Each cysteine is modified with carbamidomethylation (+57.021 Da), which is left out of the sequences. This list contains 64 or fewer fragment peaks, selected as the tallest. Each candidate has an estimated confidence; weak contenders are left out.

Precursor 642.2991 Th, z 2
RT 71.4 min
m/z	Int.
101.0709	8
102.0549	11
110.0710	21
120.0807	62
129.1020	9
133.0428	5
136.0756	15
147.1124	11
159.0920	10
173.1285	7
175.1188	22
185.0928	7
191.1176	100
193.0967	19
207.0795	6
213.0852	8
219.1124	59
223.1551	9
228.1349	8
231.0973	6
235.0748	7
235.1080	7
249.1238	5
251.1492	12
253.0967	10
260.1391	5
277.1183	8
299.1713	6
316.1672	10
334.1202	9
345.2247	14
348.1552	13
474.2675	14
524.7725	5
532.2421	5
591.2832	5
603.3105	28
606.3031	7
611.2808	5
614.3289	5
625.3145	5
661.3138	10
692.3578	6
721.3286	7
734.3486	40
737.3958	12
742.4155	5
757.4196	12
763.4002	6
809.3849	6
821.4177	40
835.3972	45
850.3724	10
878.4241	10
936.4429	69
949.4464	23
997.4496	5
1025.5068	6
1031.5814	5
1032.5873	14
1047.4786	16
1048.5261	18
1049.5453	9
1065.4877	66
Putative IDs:
- AFETTMEEGLR (confidence 99%)
Mods: none
Chemical formula: C54H86N14O20S
Precursor mass error: -2.1 ppm
Matched intensity: 58%
Bond coverage: 8 of 10
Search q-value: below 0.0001
Protein match: enoyl-CoA hydratase (RL0373, Q1MMD8)
Precursor neutral mass: 1282.584 Da
Residues whose order the peaks leave open: A1-F2, G9-L10
Annotation:
102.0549,imm E
120.0807,imm F
175.1188,y1
191.1176,a2
213.0852,internal-ET-H2O
219.1124,b2
231.0973,internal-ET
249.1238,internal-FE-CO
277.1183,internal-FE
345.2247,y3
348.1552,b3
474.2675,y4
532.2421,b5-H2O
603.3105,y5
734.3486,y6
835.3972,y7
936.4429,y8
1047.4786,y9-H2O
1065.4877,y9

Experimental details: Digested with trypsin. Which instrument and fragmentation? Orbitrap Exploris 480 and HCD.